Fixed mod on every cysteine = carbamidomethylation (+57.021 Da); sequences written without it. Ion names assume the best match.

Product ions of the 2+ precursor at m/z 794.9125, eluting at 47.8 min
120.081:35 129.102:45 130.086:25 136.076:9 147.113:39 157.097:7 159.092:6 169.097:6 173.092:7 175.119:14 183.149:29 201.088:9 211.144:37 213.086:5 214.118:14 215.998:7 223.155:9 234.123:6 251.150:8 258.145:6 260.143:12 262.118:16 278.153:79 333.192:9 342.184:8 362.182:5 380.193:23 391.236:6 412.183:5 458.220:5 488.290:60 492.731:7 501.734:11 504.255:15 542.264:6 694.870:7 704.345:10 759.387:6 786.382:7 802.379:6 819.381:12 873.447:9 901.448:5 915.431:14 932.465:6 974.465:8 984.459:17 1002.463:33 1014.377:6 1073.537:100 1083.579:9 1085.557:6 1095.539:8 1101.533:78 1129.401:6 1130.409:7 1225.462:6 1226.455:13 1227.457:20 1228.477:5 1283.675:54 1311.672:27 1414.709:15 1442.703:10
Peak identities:
ion	m/z
Imm-F	120.081
y1-18	129.102
y1-17	130.086
y1	147.113
a2	173.092
internal PI-28	183.149
b2	201.088
internal PI	211.144
y2-18	260.143
y2	278.153
internal PIM	342.184
y3	391.236
internal PGQE	412.183
b8^2	458.220
y4	488.290
b9-18^2	492.731
b9^2	501.734
b4	504.255
b10-18^2	542.264
y12^2	694.870
y13^2	759.387
b7	786.382
b8	915.431
a9	974.465
b9-18	984.459
b9	1002.463
a10	1073.537
y10	1085.557
b10	1101.533
a12	1283.675
b12	1311.672
a13	1414.709
b13	1442.703
Potential peptides:
- AEFRPGQESVPIMK (prob. 99%)
PTMs: none
Theoretical neutral mass: 1587.8079 Da
Mass error: +1.6 ppm
Backbone bonds with an ion: 10 of 13
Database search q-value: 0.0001
Protein: Potassium-transporting ATPase alpha chain 2 (Atp12a, Q9Z1W8)
Residues: 442-455
Observed mass: 1587.810 Da
Residues the ladder does not order: F3-R4, P5-Q7

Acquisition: This one is from Mus musculus. Proteins were proteolysed with trypsin. Acquired on Q Exactive with HCD.